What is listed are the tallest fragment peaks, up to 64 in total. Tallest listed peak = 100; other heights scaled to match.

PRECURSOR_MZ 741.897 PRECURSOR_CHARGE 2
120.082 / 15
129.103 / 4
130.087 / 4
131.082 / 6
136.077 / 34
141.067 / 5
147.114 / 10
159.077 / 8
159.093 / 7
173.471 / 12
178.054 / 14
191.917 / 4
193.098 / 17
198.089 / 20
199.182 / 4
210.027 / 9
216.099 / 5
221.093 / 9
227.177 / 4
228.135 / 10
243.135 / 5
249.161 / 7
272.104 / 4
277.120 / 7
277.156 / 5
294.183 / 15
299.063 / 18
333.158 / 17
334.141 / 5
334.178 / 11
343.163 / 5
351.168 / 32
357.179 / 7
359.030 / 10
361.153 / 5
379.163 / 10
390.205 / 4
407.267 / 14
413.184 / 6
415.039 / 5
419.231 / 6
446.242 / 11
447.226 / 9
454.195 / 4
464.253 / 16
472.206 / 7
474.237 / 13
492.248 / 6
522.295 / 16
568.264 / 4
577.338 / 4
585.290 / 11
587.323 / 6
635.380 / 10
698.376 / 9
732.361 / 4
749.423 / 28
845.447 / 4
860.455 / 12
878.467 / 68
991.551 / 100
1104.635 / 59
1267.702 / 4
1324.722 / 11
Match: GTGYLLENLDLFK, 99%
Modifications: none; Share of listed intensity explained: 76%; Bonds covered: 11 of 12; Organism: Kuenenia stuttgartiensis; Residues whose order the peaks leave open: G1-T2
Peaks accounted for:
m/z 120.082: Imm-F
m/z 129.103: y1-H2O
m/z 130.087: y1-NH3
m/z 131.082: a2
m/z 136.077: Imm-Y
m/z 141.067: b2-H2O
m/z 147.114: y1
m/z 159.077: b2
m/z 193.098: internal-GY-CO
m/z 198.089: b3-H2O
m/z 199.182: internal-LL-CO
m/z 216.099: b3
m/z 221.093: internal-GY
m/z 227.177: internal-LL
m/z 228.135: internal-NL
m/z 243.135: internal-LE
m/z 277.156: y2-NH3
m/z 294.183: y2
m/z 334.178: internal-GYL
m/z 343.163: internal-NLD
m/z 351.168: a4
m/z 357.179: internal-LEN
m/z 361.153: b4-H2O
m/z 379.163: b4
m/z 407.267: y3
m/z 464.253: a5
m/z 472.206: internal-ENLD
m/z 474.237: b5-H2O
m/z 492.248: b5
m/z 522.295: y4
m/z 587.323: b6-H2O
m/z 635.380: y5
m/z 749.423: y6
m/z 860.455: y7-H2O
m/z 878.467: y7
m/z 991.551: y8
m/z 1104.635: y9
m/z 1267.702: y10
m/z 1324.722: y11

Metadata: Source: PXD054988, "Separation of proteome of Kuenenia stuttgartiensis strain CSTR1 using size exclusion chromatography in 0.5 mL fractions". The sample originates from Candidatus Kuenenia stuttgartensis. Sample details: run type: fraction series; strain: CSTR1; material: cell extract; extract: size exclusion fraction F3 (0.5 mL); fraction: F3. Digest: trypsin. Tandem mass spectra were obtained on Orbitrap Fusion by means of HCD fragmentation.